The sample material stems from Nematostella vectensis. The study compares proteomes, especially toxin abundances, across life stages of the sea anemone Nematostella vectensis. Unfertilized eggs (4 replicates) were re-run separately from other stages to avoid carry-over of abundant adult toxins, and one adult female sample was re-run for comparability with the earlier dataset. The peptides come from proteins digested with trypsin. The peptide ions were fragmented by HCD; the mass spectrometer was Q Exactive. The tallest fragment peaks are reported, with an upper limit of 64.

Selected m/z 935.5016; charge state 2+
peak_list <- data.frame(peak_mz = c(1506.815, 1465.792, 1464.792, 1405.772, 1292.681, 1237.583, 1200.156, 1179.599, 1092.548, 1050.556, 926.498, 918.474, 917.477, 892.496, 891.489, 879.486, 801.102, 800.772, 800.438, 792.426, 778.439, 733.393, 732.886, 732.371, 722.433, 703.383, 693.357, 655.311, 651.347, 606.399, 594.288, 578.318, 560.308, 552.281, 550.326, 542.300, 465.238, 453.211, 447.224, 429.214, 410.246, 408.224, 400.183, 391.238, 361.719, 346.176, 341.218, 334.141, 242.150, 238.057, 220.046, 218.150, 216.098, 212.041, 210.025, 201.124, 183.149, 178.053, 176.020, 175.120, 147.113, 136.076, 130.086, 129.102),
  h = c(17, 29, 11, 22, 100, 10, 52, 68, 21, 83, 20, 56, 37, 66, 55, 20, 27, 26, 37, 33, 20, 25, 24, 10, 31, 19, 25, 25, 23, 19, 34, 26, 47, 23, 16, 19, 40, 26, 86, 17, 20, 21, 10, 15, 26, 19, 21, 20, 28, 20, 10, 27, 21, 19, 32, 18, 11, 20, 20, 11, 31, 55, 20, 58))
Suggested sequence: LSYTIIEGNTGDKFLAK (confidence 0.99)
Theoretical neutral mass: 1868.9884 Da
Precursor mass error: +0.1 ppm
Share of listed intensity explained: 46%
Bond coverage: 11 of 16
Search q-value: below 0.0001
Taxon: Nematostella vectensis
Precursor neutral mass: 1868.989 Da
Peaks accounted for:
m/z 129.102: y1-18
m/z 130.086: y1-17
m/z 136.076: Y immonium
m/z 147.113: y1
m/z 201.124: b2
m/z 216.098: int. NT
m/z 218.150: y2
m/z 346.176: b3-18
m/z 447.224: b4-18
m/z 465.238: b4
m/z 550.326: a5
m/z 560.308: b5-18
m/z 578.318: b5
m/z 606.399: y5
m/z 703.383: y13(2+)
m/z 778.439: y7
m/z 879.486: y8
m/z 926.498: precursor-18(2+)
m/z 1050.556: y10
m/z 1092.548: b10
m/z 1179.599: y11
m/z 1292.681: y12
m/z 1405.772: y13
m/z 1506.815: y14